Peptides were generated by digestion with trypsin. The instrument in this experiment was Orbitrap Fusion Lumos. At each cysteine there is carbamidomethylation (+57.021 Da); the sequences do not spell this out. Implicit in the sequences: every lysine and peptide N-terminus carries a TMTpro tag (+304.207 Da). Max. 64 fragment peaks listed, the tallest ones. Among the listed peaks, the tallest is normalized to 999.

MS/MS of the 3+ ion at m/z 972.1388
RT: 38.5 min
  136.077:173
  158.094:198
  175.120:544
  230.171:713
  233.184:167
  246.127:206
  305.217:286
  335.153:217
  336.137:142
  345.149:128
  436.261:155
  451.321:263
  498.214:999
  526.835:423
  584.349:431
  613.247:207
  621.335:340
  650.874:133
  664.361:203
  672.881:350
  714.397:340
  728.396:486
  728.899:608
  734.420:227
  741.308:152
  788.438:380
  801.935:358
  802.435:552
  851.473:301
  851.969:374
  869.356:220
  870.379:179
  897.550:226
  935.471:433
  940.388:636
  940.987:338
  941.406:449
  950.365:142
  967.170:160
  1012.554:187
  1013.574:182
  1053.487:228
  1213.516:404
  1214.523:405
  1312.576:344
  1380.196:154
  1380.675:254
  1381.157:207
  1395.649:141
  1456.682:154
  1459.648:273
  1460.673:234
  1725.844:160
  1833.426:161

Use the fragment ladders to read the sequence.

The uncharged mass of the precursor at m/z 972.1388 (3+) is 2913.395 Da.

y-ion series, C-terminus onward, starting at 19.018 (water plus a proton):
y1 175.120: +156.102 = R
y2 335.153: +160.033 = C(+57.02)
y3 498.214: +163.061 = Y
y4 613.247: +115.033 = D
y5 741.308: +128.061 = Q
y6 869.356: +128.048 = Q
y7 940.388: +71.032 = A
y8 1053.487: +113.099 = L/I
y9 1213.516: +160.029 = C(+57.02)
y10 1312.576: +99.060 = V
y11 1459.648: +147.072 = F
How far from the last y ion to MH+? 1454.75 = an unresolved gap

Combined: [gap 1454.75]FVCLAQQDYCR. These steps give only the mass of each gap. Each L may be isoleucine.

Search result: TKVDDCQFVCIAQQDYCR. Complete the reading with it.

1454.75: [TMTpro]-TK[TMTpro]VDDC[Carbamidomethyl]Q, 1454.768 by calculation
Total: 2913.407 Da calculated, 2913.395 Da from the precursor.

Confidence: good, 90%
Explained peaks: y_3 = 498.214; y_7 = 940.388; b_7^2 13C = 728.899; b_8^2 13C = 802.435; y_1 = 175.120; b_7^2 = 728.396; b_5^2 = 584.349; b_4^2 = 526.835; y_9 13C = 1214.523; y_9 = 1213.516; b_9^2 13C = 851.969; b_8^2 = 801.935; y_10 = 1312.576; b_9^2 = 851.473; cleaved tag = 305.217; y_11 = 1459.648; y_8 = 1053.487; y_6 = 869.356; y_2 = 335.153; y_4 = 613.247; b_6^2 = 664.361; y_1-NH3 = 158.094; imm(Y) = 136.077; y_5 = 741.308